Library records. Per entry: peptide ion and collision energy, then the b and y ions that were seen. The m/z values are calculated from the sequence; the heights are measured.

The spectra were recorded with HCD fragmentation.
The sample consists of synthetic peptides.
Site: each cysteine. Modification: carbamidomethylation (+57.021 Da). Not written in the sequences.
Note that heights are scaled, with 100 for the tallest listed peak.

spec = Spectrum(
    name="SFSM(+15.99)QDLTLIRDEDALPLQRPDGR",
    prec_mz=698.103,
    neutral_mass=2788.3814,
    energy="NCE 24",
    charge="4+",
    peak_list=[
    (175.119, 2, "y1"),
    (232.140, 10, "y2"),
    (235.108, 23, "b2"),
    (322.140, 4, "b3"),
    (469.175, 3, "b4"),
    (469.762, 1, "y8 2+"),
    (546.617, 8, "y14 3+"),
    (561.823, 6, "y10 2+"),
    (584.311, 5, "y15 3+"),
    (597.234, 2, "b5"),
    (619.336, 6, "y11 2+"),
    (622.006, 8, "y16 3+"),
    (654.834, 10, "b11 2+"),
    (655.689, 13, "y17 3+"),
    (683.857, 2, "y12 2+"),
    (693.383, 16, "y18 3+"),
    (731.726, 25, "y19 3+"),
    (774.412, 48, "y20 3+"),
    (823.424, 20, "y21 3+"),
    (852.434, 100, "y22 3+"),
    (853.423, 57, "b22 3+")
]
)

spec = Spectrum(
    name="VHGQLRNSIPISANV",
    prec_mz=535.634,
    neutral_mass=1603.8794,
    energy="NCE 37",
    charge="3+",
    peak_list=[
    (118.086, 18, "y1"),
    (232.129, 24, "y2"),
    (237.135, 64, "b2"),
    (294.156, 6, "b3"),
    (303.166, 1, "y3"),
    (390.198, 1, "y4"),
    (403.225, 5, "b7 2+"),
    (422.215, 3, "b4"),
    (446.741, 91, "b8 2+"),
    (503.282, 100, "y5"),
    (503.283, 100, "b9 2+"),
    (535.299, 2, "b5"),
    (551.809, 40, "b10 2+"),
    (600.335, 2, "y6"),
    (608.352, 9, "b11 2+"),
    (651.867, 5, "b12 2+"),
    (687.386, 1, "b13 2+"),
    (691.400, 2, "b6"),
    (805.443, 2, "b7"),
    (892.475, 14, "b8"),
    (1005.559, 62, "b9"),
    (1215.696, 2, "b11")
]
)

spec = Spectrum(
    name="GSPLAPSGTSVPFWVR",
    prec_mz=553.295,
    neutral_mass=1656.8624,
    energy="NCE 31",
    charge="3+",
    peak_list=[
    (145.061, 6, "b2"),
    (175.119, 6, "y1"),
    (242.114, 2, "b3"),
    (274.187, 2, "y2"),
    (352.698, 83, "y5 2+"),
    (355.198, 2, "b4"),
    (402.232, 1, "y6 2+"),
    (426.235, 5, "b5"),
    (460.267, 22, "y3"),
    (523.287, 1, "b6"),
    (607.335, 23, "y4"),
    (616.825, 1, "y11 2+"),
    (652.343, 1, "y12 2+"),
    (704.388, 100, "y5"),
    (757.412, 1, "y14 2+"),
    (768.389, 1, "b9"),
    (803.456, 3, "y6"),
    (855.421, 1, "b10"),
    (890.488, 1, "y7"),
    (1232.642, 1, "y11")
]
)

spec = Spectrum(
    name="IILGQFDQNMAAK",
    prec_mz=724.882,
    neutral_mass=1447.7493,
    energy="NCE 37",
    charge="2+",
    peak_list=[
    (147.113, 17, "y1"),
    (218.150, 22, "y2"),
    (227.175, 100, "b2"),
    (289.187, 24, "y3"),
    (340.259, 4, "b3"),
    (420.228, 19, "y4"),
    (462.716, 3, "y8 2+"),
    (525.340, 2, "b5"),
    (534.270, 27, "y5"),
    (662.329, 25, "y6"),
    (777.356, 36, "y7"),
    (924.424, 42, "y8"),
    (1052.483, 6, "y9"),
    (1109.504, 44, "y10"),
    (1222.589, 24, "y11"),
    (1335.673, 2, "y12")
]
)

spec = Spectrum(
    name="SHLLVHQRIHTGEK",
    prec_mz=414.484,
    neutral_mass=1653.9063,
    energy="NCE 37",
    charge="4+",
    peak_list=[
    (147.113, 49, "y1"),
    (167.092, 17, "y3 2+"),
    (225.098, 100, "b2"),
    (276.155, 5, "y2"),
    (286.145, 4, "y5 2+"),
    (333.177, 28, "y3"),
    (338.182, 52, "b3"),
    (369.200, 6, "y9 3+"),
    (434.225, 30, "y4"),
    (451.266, 14, "b4"),
    (484.767, 10, "y8 2+"),
    (486.280, 14, "b8 2+"),
    (553.297, 26, "y9 2+"),
    (571.283, 6, "y5")
]
)

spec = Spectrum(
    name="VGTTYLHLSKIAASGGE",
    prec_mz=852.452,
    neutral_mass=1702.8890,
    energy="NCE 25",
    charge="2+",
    peak_list=[
    (148.060, 14, "y1"),
    (157.097, 4, "b2"),
    (205.082, 17, "y2"),
    (258.145, 7, "b3"),
    (262.103, 21, "y3"),
    (349.135, 65, "y4"),
    (359.193, 5, "b4"),
    (420.173, 58, "y5"),
    (491.210, 56, "y6"),
    (522.256, 17, "b5"),
    (535.285, 8, "y11 2+"),
    (550.809, 4, "b10 2+"),
    (591.828, 8, "y12 2+"),
    (604.294, 21, "y7"),
    (607.351, 13, "b11 2+"),
    (635.340, 22, "b6"),
    (642.869, 16, "b12 2+"),
    (673.359, 16, "y13 2+"),
    (678.388, 42, "b13 2+"),
    (721.904, 71, "b14 2+"),
    (723.883, 19, "y14 2+"),
    (732.389, 25, "y8"),
    (750.414, 35, "b15 2+"),
    (772.399, 56, "b7"),
    (774.407, 20, "y15 2+"),
    (778.925, 41, "b16 2+"),
    (802.918, 29, "y16 2+"),
    (819.421, 68, "y9"),
    (885.483, 58, "b8"),
    (932.505, 55, "y10"),
    (972.515, 26, "b9"),
    (1069.564, 100, "y11"),
    (1100.610, 25, "b10"),
    (1182.648, 35, "y12"),
    (1213.694, 34, "b11"),
    (1284.731, 46, "b12"),
    (1345.711, 11, "y13"),
    (1355.768, 38, "b13")
]
)

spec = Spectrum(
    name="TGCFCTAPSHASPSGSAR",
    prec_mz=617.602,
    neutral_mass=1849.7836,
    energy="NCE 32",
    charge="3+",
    peak_list=[
    (159.076, 22, "b2"),
    (175.119, 20, "y1"),
    (319.107, 42, "b3"),
    (435.215, 20, "y9 2+"),
    (527.257, 75, "y11 2+"),
    (562.776, 29, "y12 2+"),
    (574.294, 30, "y6"),
    (613.300, 44, "y13 2+"),
    (661.326, 44, "y7"),
    (693.315, 100, "y14 2+"),
    (732.363, 41, "y8"),
    (766.849, 85, "y15 2+"),
    (846.865, 12, "y16 2+"),
    (875.375, 17, "y17 2+"),
    (1053.507, 38, "y11")
]
)

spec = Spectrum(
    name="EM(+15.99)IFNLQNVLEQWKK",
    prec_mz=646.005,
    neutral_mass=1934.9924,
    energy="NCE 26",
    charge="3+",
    peak_list=[
    (147.113, 5, "y1"),
    (275.208, 3, "y2"),
    (277.085, 15, "b2"),
    (359.698, 1, "y5 2+"),
    (390.169, 3, "b3"),
    (416.240, 3, "y6 2+"),
    (461.287, 3, "y3"),
    (465.774, 1, "y7 2+"),
    (522.795, 6, "y8 2+"),
    (586.825, 10, "y9 2+"),
    (589.346, 3, "y4"),
    (643.367, 22, "y10 2+"),
    (651.281, 5, "b5"),
    (700.388, 62, "y11 2+"),
    (718.388, 7, "y5"),
    (764.365, 3, "b6"),
    (773.922, 100, "y12 2+"),
    (830.464, 70, "y13 2+"),
    (831.472, 49, "y6"),
    (930.541, 4, "y7"),
    (1006.466, 2, "b8"),
    (1044.584, 10, "y8"),
    (1172.642, 3, "y9")
]
)

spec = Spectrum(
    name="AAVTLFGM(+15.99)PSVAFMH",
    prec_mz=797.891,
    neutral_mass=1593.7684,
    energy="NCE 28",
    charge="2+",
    peak_list=[
    (143.081, 4, "b2"),
    (156.077, 42, "y1"),
    (242.150, 32, "b3"),
    (287.117, 10, "y2"),
    (343.198, 34, "b4"),
    (434.186, 14, "y3"),
    (456.282, 23, "b5"),
    (505.223, 24, "y4"),
    (570.254, 11, "y10 2+"),
    (603.350, 9, "b6"),
    (604.291, 5, "y5"),
    (626.796, 7, "y11 2+"),
    (660.372, 7, "b7"),
    (677.320, 11, "y12 2+"),
    (691.323, 4, "y6"),
    (726.854, 4, "y13 2+"),
    (788.376, 100, "y7"),
    (807.407, 10, "b8"),
    (935.411, 15, "y8"),
    (992.433, 86, "y9"),
    (1139.501, 98, "y10"),
    (1252.585, 24, "y11"),
    (1353.633, 17, "y12")
]
)

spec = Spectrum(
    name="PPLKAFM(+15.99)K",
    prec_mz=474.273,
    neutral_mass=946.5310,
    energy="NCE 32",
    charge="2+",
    peak_list=[
    (147.113, 22, "y1"),
    (195.113, 7, "b2"),
    (294.148, 10, "y2"),
    (308.197, 5, "b3"),
    (377.220, 9, "y6 2+"),
    (401.220, 1, "b7 2+"),
    (425.746, 100, "y7 2+"),
    (436.292, 8, "b4"),
    (441.217, 10, "y3"),
    (507.329, 5, "b5"),
    (512.254, 22, "y4"),
    (640.349, 43, "y5"),
    (654.397, 7, "b6"),
    (753.433, 24, "y6"),
    (801.433, 5, "b7"),
    (850.486, 66, "y7")
]
)

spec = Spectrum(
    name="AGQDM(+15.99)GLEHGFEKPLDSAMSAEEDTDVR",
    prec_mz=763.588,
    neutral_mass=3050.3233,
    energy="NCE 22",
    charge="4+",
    peak_list=[
    (129.066, 3, "b2"),
    (175.119, 15, "y1"),
    (257.124, 6, "b3"),
    (274.187, 30, "y2"),
    (367.669, 5, "y6 2+"),
    (372.151, 5, "b4"),
    (389.214, 14, "y3"),
    (432.191, 19, "y7 2+"),
    (467.709, 19, "y8 2+"),
    (478.201, 3, "b9 2+"),
    (490.262, 24, "y4"),
    (511.225, 30, "y9 2+"),
    (576.745, 16, "y10 2+"),
    (605.289, 67, "y5"),
    (633.956, 34, "b18 3+"),
    (677.636, 35, "b19 3+"),
    (706.647, 41, "b20 3+"),
    (730.326, 22, "b21 3+"),
    (734.332, 100, "y6"),
    (773.340, 46, "b22 3+"),
    (816.354, 12, "b23 3+"),
    (854.697, 9, "b24 3+"),
    (863.374, 92, "y7"),
    (914.912, 6, "b17 2+"),
    (926.722, 11, "b26 3+"),
    (932.409, 15, "y25 3+"),
    (934.411, 43, "y8"),
    (950.431, 62, "b18 2+"),
    (1015.951, 50, "b19 2+"),
    (1020.465, 9, "y18 2+"),
    (1021.443, 50, "y9"),
    (1059.467, 29, "b20 2+"),
    (1094.985, 28, "b21 2+"),
    (1159.507, 17, "b22 2+")
]
)

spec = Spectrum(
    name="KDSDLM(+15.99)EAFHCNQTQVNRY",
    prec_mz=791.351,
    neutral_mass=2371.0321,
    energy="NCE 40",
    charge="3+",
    peak_list=[
    (182.081, 94, "y1"),
    (244.129, 54, "b2"),
    (331.161, 29, "b3"),
    (338.182, 40, "y2"),
    (446.188, 22, "b4"),
    (452.225, 63, "y3"),
    (551.294, 56, "y4"),
    (559.272, 31, "b5"),
    (660.299, 42, "y10 2+"),
    (679.352, 55, "y5"),
    (780.400, 76, "y6"),
    (908.458, 29, "y7"),
    (1022.501, 77, "y8"),
    (1182.532, 100, "y9"),
    (1319.591, 37, "y10")
]
)

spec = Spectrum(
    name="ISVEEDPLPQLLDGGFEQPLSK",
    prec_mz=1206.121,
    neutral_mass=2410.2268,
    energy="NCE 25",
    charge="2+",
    peak_list=[
    (234.145, 9, "y2"),
    (444.282, 64, "y4"),
    (558.277, 9, "b5"),
    (572.340, 11, "y5"),
    (673.304, 47, "b6"),
    (764.904, 12, "y14 2+"),
    (770.357, 12, "b7"),
    (869.972, 19, "y16 2+"),
    (883.441, 80, "b8"),
    (905.473, 10, "y8"),
    (927.486, 10, "y17 2+"),
    (962.494, 29, "y9"),
    (1077.521, 62, "y10"),
    (1190.605, 23, "y11"),
    (1221.636, 9, "b11"),
    (1303.689, 12, "y12"),
    (1334.720, 19, "b12"),
    (1528.801, 100, "y14"),
    (1738.937, 29, "y16")
]
)

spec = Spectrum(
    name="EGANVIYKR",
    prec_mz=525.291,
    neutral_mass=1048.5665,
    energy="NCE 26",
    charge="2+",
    peak_list=[
    (175.119, 22, "y1"),
    (187.071, 12, "b2"),
    (258.108, 9, "b3"),
    (303.214, 14, "y2"),
    (339.719, 3, "y5 2+"),
    (372.151, 13, "b4"),
    (396.740, 21, "y6 2+"),
    (432.259, 25, "y7 2+"),
    (460.769, 53, "y8 2+"),
    (466.277, 58, "y3"),
    (471.220, 20, "b5"),
    (579.361, 100, "y4"),
    (584.304, 6, "b6"),
    (678.430, 26, "y5"),
    (747.367, 2, "b7"),
    (792.473, 21, "y6"),
    (863.510, 6, "y7"),
    (875.462, 2, "b8"),
    (920.531, 3, "y8")
]
)